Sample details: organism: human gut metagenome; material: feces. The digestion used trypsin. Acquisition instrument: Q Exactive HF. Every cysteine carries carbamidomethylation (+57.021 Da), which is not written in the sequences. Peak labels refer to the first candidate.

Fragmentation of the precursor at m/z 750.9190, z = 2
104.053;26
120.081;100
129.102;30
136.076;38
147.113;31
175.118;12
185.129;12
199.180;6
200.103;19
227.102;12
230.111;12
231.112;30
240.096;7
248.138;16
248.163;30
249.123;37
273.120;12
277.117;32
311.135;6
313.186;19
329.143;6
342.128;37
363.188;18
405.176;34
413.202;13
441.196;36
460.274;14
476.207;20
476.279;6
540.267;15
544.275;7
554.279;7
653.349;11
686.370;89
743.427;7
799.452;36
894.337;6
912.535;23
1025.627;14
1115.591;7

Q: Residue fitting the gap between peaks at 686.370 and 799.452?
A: For a gap of 113.082, the match is leucine or isoleucine (L/I), with residue mass 113.084.

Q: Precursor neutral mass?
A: 1499.823 Da, where the mass equals 2 times (m/z − 1.00728).

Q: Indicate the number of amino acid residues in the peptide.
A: Length: 13 residues.

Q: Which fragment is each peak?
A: 147.113 [y(1)]; 460.274 [y(4)]; 686.370 [y(6)]; 799.452 [y(7)]; 1025.627 [y(9)]; 277.117 [b(2)]; 405.176 [b(3)]; 476.207 [b(4)]; 129.102 [y(1)-H2O]; 249.123 [a(2)]; 185.129 [int. AL]; 200.103 [int. QA]; 227.102 [int. PE]; 311.135 [int. EQA-H2O]; 313.186 [int. QAL]; 329.143 [int. EQA]; 342.128 [int. PED]; 441.196 [int. PEDV]; 540.267 [int. PEDVV]; 120.081 [F immonium]

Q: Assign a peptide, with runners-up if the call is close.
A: FEQALILPEDVVK, near certain, 99%

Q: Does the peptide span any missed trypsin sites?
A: No missed cleavages.

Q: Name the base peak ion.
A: The ion F immonium accounts for m/z 120.081: the immonium ion of phenylalanine.

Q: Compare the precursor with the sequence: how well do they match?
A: Using the theoretical m/z of 750.9190, one obtains an error of -0.1 ppm.